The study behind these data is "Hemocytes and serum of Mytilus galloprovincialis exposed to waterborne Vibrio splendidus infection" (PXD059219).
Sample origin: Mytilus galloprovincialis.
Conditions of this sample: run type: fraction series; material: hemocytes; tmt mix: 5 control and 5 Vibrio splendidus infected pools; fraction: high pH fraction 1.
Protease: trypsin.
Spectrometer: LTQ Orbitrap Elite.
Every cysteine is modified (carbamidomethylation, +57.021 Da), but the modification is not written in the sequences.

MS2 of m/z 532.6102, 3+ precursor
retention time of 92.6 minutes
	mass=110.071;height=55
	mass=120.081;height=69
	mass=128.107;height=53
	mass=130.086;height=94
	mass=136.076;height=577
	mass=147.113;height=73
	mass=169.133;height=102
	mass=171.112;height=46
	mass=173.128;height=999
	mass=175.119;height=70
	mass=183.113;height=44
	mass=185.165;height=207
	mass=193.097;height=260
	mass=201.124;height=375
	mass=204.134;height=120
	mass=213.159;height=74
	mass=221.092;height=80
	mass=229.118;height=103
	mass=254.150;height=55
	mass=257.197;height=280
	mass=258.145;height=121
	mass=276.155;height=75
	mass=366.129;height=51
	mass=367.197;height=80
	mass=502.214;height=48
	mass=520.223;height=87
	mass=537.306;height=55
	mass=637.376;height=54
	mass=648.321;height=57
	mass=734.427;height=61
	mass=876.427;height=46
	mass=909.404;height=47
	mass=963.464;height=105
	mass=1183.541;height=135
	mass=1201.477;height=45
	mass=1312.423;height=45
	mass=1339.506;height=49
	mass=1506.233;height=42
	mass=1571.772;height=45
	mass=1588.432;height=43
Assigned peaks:
| m/z | ion |
|---|---|
| 147.113 | y1 +K |
| 276.155 | y2 +E |
| 520.223 | y4 +ED |
| 648.321 | y5 +K |
| 876.427 | y7 +DL |
| 963.464 | y8 +S |
| 1183.541 | y10 +GY |
| 201.124 | b2 +SI |
| 130.086 | y1-NH3 |
| 258.145 | y2-H2O |
| 502.214 | y4-H2O |
| 183.113 | b2-H2O |
| 173.128 | a2 |
| 171.112 | int. LG |
| 185.165 | int. IV-CO |
| 193.097 | int. GY-CO |
| 213.159 | int. IV |
| 221.092 | int. GY |
| 229.118 | int. DL |
| 366.129 | int. YSD |
| 136.076 | immonium Y |
Sequence: SIVLGYSDLKEDEK
Est. probability: 99%
Runners-up: none close
Mods: none
Chemical formula: C70H114N16O26
Calculated monoisotopic mass: 1594.8090 Da
Matched intensity: 73%
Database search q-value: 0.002
From protein: PARP-type domain-containing protein (MGAL_10B084903, A0A8B6FDX7)
Residues: 88-101
Measured neutral mass: 1594.809 Da
Order not shown by the fragments: S1-I2, V3-L4, G5-Y6, D8-L9, E11-D12